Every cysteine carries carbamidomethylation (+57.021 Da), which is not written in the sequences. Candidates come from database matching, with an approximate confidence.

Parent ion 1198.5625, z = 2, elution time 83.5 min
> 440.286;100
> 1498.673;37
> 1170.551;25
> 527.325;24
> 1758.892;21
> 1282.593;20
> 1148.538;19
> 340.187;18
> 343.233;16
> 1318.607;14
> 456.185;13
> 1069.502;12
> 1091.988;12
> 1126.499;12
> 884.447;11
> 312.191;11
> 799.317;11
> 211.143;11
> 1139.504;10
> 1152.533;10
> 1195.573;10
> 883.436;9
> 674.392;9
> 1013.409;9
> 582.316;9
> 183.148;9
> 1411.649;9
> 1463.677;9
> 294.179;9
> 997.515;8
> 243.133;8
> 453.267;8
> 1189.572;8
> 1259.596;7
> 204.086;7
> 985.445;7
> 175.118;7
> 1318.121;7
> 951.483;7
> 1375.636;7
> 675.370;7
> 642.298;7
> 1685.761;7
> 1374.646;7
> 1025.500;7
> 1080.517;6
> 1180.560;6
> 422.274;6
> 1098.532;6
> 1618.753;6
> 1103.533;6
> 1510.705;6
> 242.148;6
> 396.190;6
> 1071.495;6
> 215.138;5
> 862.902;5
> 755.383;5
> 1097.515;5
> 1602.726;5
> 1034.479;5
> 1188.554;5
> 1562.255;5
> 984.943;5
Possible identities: unassigned
Neutral mass: 2395.110 Da

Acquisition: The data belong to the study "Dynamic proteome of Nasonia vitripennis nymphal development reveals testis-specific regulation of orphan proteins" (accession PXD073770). Taxonomy: Nasonia vitripennis. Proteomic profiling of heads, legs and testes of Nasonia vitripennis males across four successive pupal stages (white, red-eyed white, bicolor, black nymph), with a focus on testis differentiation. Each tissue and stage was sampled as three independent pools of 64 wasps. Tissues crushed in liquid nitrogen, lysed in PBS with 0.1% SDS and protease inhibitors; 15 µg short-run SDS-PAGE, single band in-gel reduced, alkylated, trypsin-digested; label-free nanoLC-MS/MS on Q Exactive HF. Digestion protease: trypsin. Instrument = Q Exactive HF.